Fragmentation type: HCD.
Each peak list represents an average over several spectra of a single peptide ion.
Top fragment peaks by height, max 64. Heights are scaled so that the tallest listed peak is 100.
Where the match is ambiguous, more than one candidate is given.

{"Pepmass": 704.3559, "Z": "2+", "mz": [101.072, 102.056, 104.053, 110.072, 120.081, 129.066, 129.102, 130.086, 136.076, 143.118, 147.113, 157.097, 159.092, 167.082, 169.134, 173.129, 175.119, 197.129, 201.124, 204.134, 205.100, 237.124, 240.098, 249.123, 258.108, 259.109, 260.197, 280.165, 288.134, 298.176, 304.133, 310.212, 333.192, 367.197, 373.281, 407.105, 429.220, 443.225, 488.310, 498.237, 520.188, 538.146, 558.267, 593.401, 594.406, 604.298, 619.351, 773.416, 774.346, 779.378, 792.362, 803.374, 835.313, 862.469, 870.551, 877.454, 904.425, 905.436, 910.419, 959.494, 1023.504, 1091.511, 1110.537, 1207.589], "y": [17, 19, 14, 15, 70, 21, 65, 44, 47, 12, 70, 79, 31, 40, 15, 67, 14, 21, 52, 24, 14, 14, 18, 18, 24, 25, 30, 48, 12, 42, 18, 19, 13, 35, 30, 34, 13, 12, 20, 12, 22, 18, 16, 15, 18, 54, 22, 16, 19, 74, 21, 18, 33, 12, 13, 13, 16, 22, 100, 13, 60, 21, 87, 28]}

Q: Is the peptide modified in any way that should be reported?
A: Yes; carbamidomethylation on C7.

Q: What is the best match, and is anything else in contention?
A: ISPSLMC(cam)MDLLK
Conf.: very high, 99%

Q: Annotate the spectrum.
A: y(1) 147.113; y(2) 260.197; y(3) 373.281; y(4) 488.310; y(5) 619.351; y(6) 779.378; y(7) 910.419; y(8) 1023.504; y(9) 1110.537; y(10) 1207.589; y(10)^2 604.298; b(2) 201.124; b(3) 298.176; y(1)-H2O 129.102; y(1)-NH3 130.086; b(3)-H2O 280.165; b(4)-H2O 367.197; a(2) 173.129; int. C(cam)MD 407.105; int. PSLM 429.220; int. C(cam)MDL 520.188; int. MC(cam)MD 538.146; Imm-M 104.053

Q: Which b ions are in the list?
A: b2 and b3.

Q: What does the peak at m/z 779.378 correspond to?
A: The ion observed at m/z 779.378 is y(6). It represents the last 6 residues (CMDLLK), charge 1+.

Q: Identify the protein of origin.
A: D-allulose-6-phosphate 3-epimerase (alsE, P32719), residues 3 to 14.